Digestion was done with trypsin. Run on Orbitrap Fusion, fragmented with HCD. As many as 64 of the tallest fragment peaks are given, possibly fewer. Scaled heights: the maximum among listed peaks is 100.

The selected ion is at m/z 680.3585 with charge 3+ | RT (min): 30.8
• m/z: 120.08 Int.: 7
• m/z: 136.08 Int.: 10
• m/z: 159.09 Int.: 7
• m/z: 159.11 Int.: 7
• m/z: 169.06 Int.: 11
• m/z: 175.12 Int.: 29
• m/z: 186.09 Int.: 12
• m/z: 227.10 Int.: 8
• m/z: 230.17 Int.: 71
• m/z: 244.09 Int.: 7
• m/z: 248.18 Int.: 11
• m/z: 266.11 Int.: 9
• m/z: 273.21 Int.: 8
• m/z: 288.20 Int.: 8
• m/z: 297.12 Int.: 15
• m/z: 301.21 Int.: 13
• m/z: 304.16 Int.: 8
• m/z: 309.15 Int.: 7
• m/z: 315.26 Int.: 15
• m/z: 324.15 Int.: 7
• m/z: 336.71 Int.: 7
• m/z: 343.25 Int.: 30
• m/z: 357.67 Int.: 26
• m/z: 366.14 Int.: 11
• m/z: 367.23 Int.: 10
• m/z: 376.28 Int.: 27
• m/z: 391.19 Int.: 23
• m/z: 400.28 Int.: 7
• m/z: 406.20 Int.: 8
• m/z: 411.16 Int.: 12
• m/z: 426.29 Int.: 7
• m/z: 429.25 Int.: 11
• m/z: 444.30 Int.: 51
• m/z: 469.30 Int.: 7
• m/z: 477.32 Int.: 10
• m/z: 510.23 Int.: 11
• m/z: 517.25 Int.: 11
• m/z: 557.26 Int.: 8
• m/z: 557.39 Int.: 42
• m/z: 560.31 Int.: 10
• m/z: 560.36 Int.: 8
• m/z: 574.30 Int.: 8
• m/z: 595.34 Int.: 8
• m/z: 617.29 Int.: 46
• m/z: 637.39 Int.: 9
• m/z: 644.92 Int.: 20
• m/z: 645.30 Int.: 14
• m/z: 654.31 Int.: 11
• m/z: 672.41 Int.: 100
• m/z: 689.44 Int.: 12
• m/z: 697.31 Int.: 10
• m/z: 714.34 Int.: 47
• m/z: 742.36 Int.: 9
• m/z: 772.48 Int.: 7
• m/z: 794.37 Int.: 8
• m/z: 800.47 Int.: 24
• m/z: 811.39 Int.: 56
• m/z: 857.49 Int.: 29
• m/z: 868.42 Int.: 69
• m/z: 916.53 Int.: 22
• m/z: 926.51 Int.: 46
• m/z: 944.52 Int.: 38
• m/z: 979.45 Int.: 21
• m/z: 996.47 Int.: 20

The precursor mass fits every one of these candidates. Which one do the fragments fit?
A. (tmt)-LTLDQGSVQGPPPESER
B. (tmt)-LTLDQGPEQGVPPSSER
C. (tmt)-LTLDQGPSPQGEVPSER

(tmt)-LTLDQGSVQGPPPESER, candidate A. In terms of matched b and y ions, the counts are 18 for A, 9 for B and 9 for C.

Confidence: secure, 99%
Marked peaks: 175.12 (y1) | 304.16 (y2) | 391.19 (y3) | 617.29 (y5) | 309.15 (y5++) | 714.34 (y6) | 357.67 (y6++) | 811.39 (y7) | 406.20 (y7++) | 868.42 (y8) | 996.47 (y9) | 343.25 (b1) | 444.30 (b2) | 557.39 (b3) | 672.41 (b4) | 800.47 (b5) | 857.49 (b6) | 944.52 (b7) | 697.31 (y6-NH3) | 794.37 (y7-NH3) | 979.45 (y9-NH3) | 426.29 (b2-H2O) | 926.51 (b7-H2O) | 315.26 (a1) | 772.48 (a5) | 916.53 (a7) | 186.09 (internal-QG) | 227.10 (internal-PE) | 244.09 (internal-DQ) | 324.15 (internal-PPE) | 230.17 (intact tag)